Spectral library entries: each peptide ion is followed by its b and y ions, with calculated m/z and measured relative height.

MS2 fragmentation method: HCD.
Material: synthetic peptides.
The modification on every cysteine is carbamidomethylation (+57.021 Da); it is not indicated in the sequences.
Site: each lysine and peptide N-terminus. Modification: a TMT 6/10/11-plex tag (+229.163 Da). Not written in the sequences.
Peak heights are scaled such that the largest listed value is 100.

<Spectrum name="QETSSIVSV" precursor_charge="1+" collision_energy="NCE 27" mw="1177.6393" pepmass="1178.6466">
<mz>358.2288 487.2714 588.3190 675.3511 762.3831 875.4672 974.5356 1061.5676</mz>
<y>14 20 15 19 38 76 100 34</y>
<label>"b1" "b2" "b3" "b4" "b5" "b6" "b7" "b8"</label>
</Spectrum>

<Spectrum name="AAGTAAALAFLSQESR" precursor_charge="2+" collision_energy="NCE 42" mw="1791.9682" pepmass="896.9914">
<mz>175.1190 262.1510 301.2073 372.2444 391.1936 429.2659 469.2405 519.2521 530.3136 561.3011 601.3507 606.2842 672.3878 719.3682 743.4249 856.5090 866.4366 927.5461 937.4738 1050.5579 1074.6145 1121.5950 1187.6986 1192.6321 1263.6692 1364.7168 1421.7383 1492.7754</mz>
<y>41 64 83 26 8 37 5 8 42 1 51 17 69 12 100 39 11 39 16 10 9 13 2 13 12 4 14 15</y>
<label>"y1" "y2" "b1" "b2" "y3" "b3" "y8²⁺" "y4" "b4" "y10²⁺" "b5" "y5" "b6" "y6" "b7" "b8" "y7" "b9" "y8" "y9" "b10" "y10" "b11" "y11" "y12" "y13" "y14" "y15"</label>
</Spectrum>

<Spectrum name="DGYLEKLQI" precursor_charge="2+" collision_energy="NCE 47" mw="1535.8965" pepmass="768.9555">
<mz>132.1019 260.1605 345.1971 402.2186 565.2819 582.8369 639.3789 678.3660 730.5024 807.4086 859.5450 1192.7139</mz>
<y>1 2 74 68 100 13 3 49 8 53 5 2</y>
<label>"y1" "y2" "b1" "b2" "b3" "b6²⁺" "b7²⁺" "b4" "y4" "b5" "y5" "y8"</label>
</Spectrum>

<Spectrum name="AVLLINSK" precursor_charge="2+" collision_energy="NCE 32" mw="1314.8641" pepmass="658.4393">
<mz>301.2073 376.2757 400.2757 463.3078 513.3598 577.3507 626.4438 690.4348 739.5280 803.5188 853.5709 916.6029 940.6029 1015.6713</mz>
<y>73 23 95 32 96 85 100 85 53 73 19 74 10 48</y>
<label>"b1" "y1" "b2" "y2" "b3" "y3" "b4" "y4" "b5" "y5" "b6" "y6" "b7" "y7"</label>
</Spectrum>